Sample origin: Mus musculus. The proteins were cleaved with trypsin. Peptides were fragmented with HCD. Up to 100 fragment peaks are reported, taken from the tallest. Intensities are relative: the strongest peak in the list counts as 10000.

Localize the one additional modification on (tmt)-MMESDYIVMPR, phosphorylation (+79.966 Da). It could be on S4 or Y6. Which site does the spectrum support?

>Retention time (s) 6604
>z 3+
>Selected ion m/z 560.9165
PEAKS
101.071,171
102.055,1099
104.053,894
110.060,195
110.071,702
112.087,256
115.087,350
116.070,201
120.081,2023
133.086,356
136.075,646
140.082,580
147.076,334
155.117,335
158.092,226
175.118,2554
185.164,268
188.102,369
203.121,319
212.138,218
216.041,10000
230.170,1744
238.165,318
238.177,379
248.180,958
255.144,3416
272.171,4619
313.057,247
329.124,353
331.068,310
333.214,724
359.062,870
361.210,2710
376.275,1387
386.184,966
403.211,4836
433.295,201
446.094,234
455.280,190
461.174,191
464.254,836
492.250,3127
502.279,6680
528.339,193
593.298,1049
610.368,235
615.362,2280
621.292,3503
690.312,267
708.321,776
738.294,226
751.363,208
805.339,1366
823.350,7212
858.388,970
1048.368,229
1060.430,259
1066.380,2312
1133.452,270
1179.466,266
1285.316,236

The site of modification is Y6; the peptide is (tmt)-MMESDY(ph)IVMPR. Evidence: b4 at 708.321, b5 at 823.350 and y6 at 858.388. Fits Y6. Does not fit S4.

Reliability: almost certain
Labelled peaks:
102.06,Imm-E
104.05,Imm-M
112.09,Imm-R-NH3
136.08,Imm-Y
158.09,y1-NH3
175.12,y1
216.04,Imm-Y(ph)
230.17,whole tag
255.14,y2-NH3
272.17,y2
331.07,internal-DY(ph)-CO
333.21,a1
359.06,internal-DY(ph)
361.21,b1
386.18,y3-NH3
403.21,y3
446.09,internal-SDY(ph)
464.25,a2
492.25,b2
502.28,y4
593.30,a3
615.36,y5
621.29,b3
690.31,b4-H2O
708.32,b4
805.34,b5-H2O
823.35,b5
858.39,y6
1048.37,b6-H2O
1066.38,b6
1179.47,b7